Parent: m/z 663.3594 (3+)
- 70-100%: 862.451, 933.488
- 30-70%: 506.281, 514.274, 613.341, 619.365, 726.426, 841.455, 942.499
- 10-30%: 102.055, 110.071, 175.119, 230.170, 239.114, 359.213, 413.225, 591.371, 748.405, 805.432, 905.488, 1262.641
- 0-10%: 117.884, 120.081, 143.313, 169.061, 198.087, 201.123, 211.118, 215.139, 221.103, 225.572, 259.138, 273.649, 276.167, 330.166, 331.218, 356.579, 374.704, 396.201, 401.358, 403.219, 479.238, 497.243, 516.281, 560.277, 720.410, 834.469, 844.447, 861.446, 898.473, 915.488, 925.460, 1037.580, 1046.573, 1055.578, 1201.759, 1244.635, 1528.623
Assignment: (tmt)-EFLEGGALTDIVTHTR
Match probability: 99%
Neutral mass: 1987.056 Da | Peptide ends: one end was not made by the enzyme
Fragment ions: 175.12 y1, 276.17 y2, 413.23 y3, 514.27 y4, 613.34 y5, 726.43 y6, 841.46 y7, 942.50 y8, 1055.58 y9, 359.21 b1, 506.28 b2, 619.37 b3, 748.41 b4, 805.43 b5, 862.45 b6, 933.49 b7, 1046.57 b8, 1262.64 b10, 259.14 y2-NH3, 396.20 y3-NH3, 497.24 y4-NH3, 1037.58 y9-H2O, 844.45 b6-H2O, 1244.64 b10-H2O, 898.47 b15-H2O²⁺, 331.22 a1, 591.37 a3, 720.41 a4, 905.49 a7, 201.12 internal VT, 211.12 internal TH-CO, 215.14 internal LT, 221.10 internal TH-H2O, 239.11 internal TH, 330.17 internal LTD, 102.06 imm(E), 110.07 imm(H), 120.08 imm(F), 230.17 intact tag

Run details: The sample under study is from Homo sapiens. The proteins were cleaved with trypsin.